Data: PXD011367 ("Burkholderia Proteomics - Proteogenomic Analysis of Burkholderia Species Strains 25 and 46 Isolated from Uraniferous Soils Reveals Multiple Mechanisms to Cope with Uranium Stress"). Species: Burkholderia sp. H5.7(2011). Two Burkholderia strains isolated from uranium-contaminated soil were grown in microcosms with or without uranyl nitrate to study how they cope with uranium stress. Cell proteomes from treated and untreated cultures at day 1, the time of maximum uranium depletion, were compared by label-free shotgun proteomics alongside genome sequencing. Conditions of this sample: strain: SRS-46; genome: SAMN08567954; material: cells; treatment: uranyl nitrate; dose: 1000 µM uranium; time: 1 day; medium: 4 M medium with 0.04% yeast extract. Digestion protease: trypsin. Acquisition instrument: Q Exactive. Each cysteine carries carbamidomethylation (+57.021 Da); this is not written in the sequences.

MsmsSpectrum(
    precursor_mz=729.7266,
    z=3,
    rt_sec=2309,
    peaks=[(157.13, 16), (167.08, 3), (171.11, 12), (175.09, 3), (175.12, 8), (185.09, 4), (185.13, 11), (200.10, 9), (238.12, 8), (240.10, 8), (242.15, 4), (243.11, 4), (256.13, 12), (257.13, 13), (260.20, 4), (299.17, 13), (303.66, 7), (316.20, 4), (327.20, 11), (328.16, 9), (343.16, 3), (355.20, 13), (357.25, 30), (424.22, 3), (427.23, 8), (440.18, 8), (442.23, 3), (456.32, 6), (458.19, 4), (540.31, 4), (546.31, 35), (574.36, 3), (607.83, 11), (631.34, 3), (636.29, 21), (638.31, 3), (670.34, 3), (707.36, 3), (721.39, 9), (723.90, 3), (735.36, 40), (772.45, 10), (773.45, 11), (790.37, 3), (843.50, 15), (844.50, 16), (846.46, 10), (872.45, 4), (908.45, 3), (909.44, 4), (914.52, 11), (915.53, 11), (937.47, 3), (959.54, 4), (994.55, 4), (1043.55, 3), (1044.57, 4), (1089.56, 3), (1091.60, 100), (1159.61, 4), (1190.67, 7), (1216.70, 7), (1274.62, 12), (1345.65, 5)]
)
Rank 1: LAQQLDSPSGVPGNMHVVPLK
Estimated confidence: 90%
PTMs: none | Molecular formula: C96H159N27O29S | Calculated mass: 2186.1518 Da | Mass error: +2.8 ppm | Matched intensity: 39% | Observed mass: 2186.158 Da
Fragment ions:
157.13: a2
185.13: b2
260.20: y2
328.16: AQQ internal
357.25: y3
424.22: b4-NH3
456.32: y4
546.31: y10++
636.29: PGNMHV internal
994.55: y9
1091.60: y10
1190.67: y11